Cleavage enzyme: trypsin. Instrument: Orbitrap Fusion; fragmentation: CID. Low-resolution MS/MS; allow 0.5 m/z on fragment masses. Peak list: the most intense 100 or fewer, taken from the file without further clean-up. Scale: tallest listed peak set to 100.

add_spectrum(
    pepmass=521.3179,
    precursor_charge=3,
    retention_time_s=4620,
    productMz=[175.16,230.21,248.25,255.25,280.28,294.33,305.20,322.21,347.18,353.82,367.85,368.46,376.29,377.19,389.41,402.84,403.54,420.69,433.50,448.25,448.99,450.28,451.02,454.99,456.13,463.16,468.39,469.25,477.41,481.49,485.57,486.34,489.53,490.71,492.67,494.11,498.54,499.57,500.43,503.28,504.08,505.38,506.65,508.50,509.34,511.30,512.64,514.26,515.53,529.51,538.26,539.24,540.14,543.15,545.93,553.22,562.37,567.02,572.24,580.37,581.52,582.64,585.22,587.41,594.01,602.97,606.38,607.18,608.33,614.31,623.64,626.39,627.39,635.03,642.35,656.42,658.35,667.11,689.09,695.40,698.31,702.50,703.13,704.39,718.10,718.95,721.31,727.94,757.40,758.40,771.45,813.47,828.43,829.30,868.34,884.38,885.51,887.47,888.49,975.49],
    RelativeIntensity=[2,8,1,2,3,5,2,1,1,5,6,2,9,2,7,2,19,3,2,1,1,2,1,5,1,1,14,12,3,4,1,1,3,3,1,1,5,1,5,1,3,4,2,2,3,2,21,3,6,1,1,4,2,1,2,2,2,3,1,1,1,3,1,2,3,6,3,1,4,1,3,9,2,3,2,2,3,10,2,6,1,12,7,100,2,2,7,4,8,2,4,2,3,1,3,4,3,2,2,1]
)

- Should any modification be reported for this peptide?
  Yes. What should be reported: a TMT 6/10/11-plex tag on the N-terminus, a TMT 6/10/11-plex tag on K1 and a TMT 6/10/11-plex tag on K7.

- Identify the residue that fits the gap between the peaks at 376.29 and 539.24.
  The interval measures 162.95 and matches tyrosine (Y), residue mass 163.06.

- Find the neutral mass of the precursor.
  1560.932 Da [(m/z − 1.00728) × 3].

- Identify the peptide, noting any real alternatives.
  [TMT6plex]-K[TMT6plex]FAMSYK[TMT6plex] (99%)

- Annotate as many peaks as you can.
  376.29	y1
539.24	y2
626.39	y3
757.40	y4
828.43	y5
403.54	b3²⁺
512.64	b5²⁺
594.01	b6²⁺
608.33	y3-H2O
377.19	y1 13C
540.14	y2 13C
627.39	y3 13C
758.40	y4 13C
829.30	y5 13C

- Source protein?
  Ribosomal RNA small subunit methyltransferase NEP1 (PAPYR_2364, A0ABQ8UUT8), residues 154 to 160.